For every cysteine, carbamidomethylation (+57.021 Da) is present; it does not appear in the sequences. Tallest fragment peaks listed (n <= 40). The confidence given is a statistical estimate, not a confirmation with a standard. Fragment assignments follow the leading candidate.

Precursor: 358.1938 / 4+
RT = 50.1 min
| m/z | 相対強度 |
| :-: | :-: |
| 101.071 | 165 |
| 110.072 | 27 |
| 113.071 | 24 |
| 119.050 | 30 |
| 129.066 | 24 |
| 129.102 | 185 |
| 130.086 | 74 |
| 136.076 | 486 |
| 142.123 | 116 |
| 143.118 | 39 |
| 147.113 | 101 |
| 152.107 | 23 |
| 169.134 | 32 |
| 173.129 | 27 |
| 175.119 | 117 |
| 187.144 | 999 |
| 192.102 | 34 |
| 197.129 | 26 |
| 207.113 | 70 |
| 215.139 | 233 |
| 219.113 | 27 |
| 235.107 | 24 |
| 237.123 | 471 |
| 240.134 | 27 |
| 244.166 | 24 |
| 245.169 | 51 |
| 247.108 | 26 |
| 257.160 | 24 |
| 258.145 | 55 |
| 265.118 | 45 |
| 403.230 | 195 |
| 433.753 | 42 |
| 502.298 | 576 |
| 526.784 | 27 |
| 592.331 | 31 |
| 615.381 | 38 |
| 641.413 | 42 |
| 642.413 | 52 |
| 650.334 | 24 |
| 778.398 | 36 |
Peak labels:
187.14 → a2
136.08 → Imm-Y
237.12 → internal-TY-CO
215.14 → b2
403.23 → y4
129.10 → y1-H2O
101.07 → Imm-Q
147.11 → y1
130.09 → y1-NH3
207.11 → internal-YA-CO
258.15 → y2-NH3
265.12 → internal-TY
433.75 → y8 2+
110.07 → Imm-H
526.78 → y10 2+
247.11 → internal-TY-H2O
197.13 → b2-H2O
235.11 → internal-YA
257.16 → y2-H2O
129.07 → internal-GA
Ranked matches:
1) ITYADLRGHGAQK, highly likely, 90%
Modifications: none
Precursor error: -0.9 ppm
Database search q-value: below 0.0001
Measured neutral mass: 1428.746 Da
Residues whose order the peaks leave open: I1-T2, A4-D5, L6-H9, G10-Q12

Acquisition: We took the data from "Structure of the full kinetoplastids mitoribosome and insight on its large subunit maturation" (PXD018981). Species listed for the study: Leishmania tarentolae and Trypanosoma cruzi cruzi. The protease used was trypsin. Spectra were recorded on Q Exactive using HCD fragmentation.